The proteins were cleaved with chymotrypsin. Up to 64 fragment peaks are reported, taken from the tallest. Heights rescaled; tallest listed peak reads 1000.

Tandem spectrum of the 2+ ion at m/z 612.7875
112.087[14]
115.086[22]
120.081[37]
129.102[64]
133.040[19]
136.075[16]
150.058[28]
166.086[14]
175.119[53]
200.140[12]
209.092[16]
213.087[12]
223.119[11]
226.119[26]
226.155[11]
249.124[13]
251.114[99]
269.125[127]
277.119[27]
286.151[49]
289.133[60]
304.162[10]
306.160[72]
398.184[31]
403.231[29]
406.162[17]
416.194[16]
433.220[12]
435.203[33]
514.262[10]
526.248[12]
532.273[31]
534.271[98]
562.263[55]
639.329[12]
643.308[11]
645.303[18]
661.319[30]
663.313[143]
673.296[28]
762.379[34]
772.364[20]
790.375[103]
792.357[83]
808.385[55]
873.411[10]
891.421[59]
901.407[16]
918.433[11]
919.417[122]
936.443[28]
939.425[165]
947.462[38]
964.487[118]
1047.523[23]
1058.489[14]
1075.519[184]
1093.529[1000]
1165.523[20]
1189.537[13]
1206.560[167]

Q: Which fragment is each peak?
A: 150.058 -> y(1) +M | 306.160 -> y(2) +R | 435.203 -> y(3) +E | 534.271 -> y(4) +V | 663.313 -> y(5) +E | 792.357 -> y(6) +E | 939.425 -> y(7) +F | 286.151 -> b(2) +ER | 433.220 -> b(3) +F | 562.263 -> b(4) +E | 790.375 -> b(6) +EV | 919.417 -> b(7) +E | 1075.519 -> b(8) +R | 289.133 -> y(2)-NH3 | 645.303 -> y(5)-H2O | 269.125 -> b(2)-NH3 | 416.194 -> b(3)-NH3 | 673.296 -> b(5)-H2O | 772.364 -> b(6)-H2O | 901.407 -> b(7)-H2O | 1058.489 -> b(8)-NH3 | 762.379 -> a(6) | 891.421 -> a(7) | 1047.523 -> a(8) | 249.124 -> internal-FE-CO | 277.119 -> internal-FE | 406.162 -> internal-FEE | 514.262 -> internal-EVER | 112.087 -> imm R-NH3 | 120.081 -> imm F

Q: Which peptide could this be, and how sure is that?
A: ERFEEVERM - 99%

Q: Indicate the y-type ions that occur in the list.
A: y1, y2, y3, y4, y5, y6 and y7.

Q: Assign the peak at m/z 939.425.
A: The signal at m/z 939.425 corresponds to y(7), namely the last 7 residues (FEEVERM), charge 1+.